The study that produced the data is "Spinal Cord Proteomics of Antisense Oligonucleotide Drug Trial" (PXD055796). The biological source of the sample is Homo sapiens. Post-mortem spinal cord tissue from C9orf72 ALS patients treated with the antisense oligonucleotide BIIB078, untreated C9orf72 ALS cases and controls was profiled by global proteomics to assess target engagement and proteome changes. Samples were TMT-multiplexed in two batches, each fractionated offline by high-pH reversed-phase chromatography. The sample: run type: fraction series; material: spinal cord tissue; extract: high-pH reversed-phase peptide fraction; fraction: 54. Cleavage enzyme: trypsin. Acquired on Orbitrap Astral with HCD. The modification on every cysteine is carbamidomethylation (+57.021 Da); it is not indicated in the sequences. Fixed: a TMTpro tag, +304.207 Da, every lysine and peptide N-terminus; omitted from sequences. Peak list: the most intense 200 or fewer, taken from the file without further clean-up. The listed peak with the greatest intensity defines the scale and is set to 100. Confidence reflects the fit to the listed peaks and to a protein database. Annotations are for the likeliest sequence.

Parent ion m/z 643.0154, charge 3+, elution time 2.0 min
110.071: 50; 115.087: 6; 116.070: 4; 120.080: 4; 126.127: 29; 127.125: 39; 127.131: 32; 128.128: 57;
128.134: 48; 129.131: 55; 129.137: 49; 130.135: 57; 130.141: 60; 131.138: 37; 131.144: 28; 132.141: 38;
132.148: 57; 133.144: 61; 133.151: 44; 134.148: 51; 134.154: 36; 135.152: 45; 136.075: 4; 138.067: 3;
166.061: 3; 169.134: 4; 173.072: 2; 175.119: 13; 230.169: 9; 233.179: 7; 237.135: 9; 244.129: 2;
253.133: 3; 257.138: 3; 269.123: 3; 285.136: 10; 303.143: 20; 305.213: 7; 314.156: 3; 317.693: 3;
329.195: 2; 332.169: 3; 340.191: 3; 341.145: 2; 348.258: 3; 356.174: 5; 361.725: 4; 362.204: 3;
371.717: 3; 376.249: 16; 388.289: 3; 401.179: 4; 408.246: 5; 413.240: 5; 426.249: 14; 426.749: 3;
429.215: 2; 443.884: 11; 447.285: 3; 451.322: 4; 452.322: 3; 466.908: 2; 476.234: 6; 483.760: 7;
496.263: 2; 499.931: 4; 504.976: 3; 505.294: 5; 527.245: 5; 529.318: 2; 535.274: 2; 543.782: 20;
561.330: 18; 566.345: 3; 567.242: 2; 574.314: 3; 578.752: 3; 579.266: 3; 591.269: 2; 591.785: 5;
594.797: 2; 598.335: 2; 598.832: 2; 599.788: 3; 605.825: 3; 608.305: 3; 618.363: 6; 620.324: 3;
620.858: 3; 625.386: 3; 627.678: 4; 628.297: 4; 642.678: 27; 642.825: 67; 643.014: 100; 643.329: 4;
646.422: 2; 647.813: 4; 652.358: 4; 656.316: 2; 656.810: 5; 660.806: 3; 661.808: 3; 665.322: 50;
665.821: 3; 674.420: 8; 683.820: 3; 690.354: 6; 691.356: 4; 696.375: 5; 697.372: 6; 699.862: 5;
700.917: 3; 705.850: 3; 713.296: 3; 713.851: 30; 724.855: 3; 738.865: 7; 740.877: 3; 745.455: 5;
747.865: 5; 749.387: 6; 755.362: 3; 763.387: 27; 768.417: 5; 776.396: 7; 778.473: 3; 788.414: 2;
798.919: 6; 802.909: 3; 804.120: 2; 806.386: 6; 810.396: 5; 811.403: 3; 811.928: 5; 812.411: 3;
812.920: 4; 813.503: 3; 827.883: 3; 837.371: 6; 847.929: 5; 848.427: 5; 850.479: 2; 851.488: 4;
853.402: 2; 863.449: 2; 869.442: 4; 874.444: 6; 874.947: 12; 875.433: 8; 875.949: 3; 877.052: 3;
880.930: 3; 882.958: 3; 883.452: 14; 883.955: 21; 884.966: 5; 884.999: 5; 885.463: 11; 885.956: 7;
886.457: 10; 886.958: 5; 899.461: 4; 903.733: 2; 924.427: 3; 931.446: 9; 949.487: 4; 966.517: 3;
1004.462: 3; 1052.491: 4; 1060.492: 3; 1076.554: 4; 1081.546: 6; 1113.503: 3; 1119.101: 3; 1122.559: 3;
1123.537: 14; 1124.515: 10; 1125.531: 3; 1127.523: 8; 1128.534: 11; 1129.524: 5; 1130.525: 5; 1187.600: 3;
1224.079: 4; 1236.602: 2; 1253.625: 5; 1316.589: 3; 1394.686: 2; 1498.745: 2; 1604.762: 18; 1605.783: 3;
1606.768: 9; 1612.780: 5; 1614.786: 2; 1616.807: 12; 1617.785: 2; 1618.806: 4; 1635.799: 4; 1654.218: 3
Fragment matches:
- 451.322: y1
- 566.345: y2
- 361.725: y3 2+
- 851.488: y4
- 426.249: y4 2+
- 966.517: y5
- 483.760: y5 2+
- 1081.546: y6
- 1253.625: y8
- 740.877: y10 2+
- 776.396: y11 2+
- 376.249: b1
- 447.285: b2
- 561.330: b3
- 674.420: b4
- 745.455: b5
- 1076.554: b8
- 738.865: b11 2+
- 949.487: y5-NH3
- 1236.602: y8-NH3
- 1187.600: b9-H2O
- 348.258: a1
- 646.422: a4
- 643.014: precursor 3+
- 305.213: whole tag
- 126.127: reporter
- 127.125: reporter
- 127.131: reporter
- 128.128: reporter
- 128.134: reporter
- 129.131: reporter
- 129.137: reporter
- 130.135: reporter
- 130.141: reporter
- 131.138: reporter
- 131.144: reporter
- 132.141: reporter
- 132.148: reporter
- 133.144: reporter
- 133.151: reporter
- 134.148: reporter
- 134.154: reporter
- 135.152: reporter
- 426.749: y4 2+ M+1
- 452.322: y1 M+1
Proposed peptide: AANIATDDERDK - very high, 99%
Backbone bonds with an ion: 11 of 11
Organism: Homo sapiens
Neutral mass: 1926.024 Da
Specificity: one end was not made by the enzyme
Order not fixed by the main ion series: none